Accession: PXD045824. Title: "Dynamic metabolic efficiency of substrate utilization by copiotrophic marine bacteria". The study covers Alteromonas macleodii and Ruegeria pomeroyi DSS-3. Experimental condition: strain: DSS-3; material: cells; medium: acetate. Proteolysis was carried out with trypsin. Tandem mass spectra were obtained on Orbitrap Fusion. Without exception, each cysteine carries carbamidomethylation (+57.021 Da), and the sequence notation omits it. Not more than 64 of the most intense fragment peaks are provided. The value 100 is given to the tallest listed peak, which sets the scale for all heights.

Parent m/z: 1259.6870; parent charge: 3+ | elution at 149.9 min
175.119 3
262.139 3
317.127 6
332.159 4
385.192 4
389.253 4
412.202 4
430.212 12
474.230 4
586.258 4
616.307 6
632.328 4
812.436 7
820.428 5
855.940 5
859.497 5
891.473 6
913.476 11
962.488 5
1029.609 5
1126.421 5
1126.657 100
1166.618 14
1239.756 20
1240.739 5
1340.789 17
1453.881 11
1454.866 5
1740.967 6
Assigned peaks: [(175.119, "y1"), (389.253, "y3"), (859.497, "y8"), (1029.609, "y10"), (1126.657, "y11"), (1239.756, "y12"), (1340.789, "y13"), (1453.881, "y14"), (1740.967, "y17"), (317.127, "b3"), (430.212, "b4"), (812.436, "b8"), (913.476, "b9"), (1166.618, "b12"), (412.202, "b4-H2O"), (332.159, "int PSF")]
Best match: QMGIPVSVTPGVPSFAAAAAALGTELTLPGLGQSVVLTR
Certainty: fairly confident, 90%
Formula: C169H282N44O51S; Calculated monoisotopic mass: 3776.0546 Da; Intensity explained: 79%; Cleavages seen: 14 of 38; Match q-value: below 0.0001; Protein: Precorrin-4 C11-methyltransferase (cobM, Q5LPH7); Neutral mass: 3776.039 Da; Residues the ladder does not order: Q1-G3, P5-V8, P10-V12, P13-L22, G23-E25, G30-L31, G32-V36, L37-T38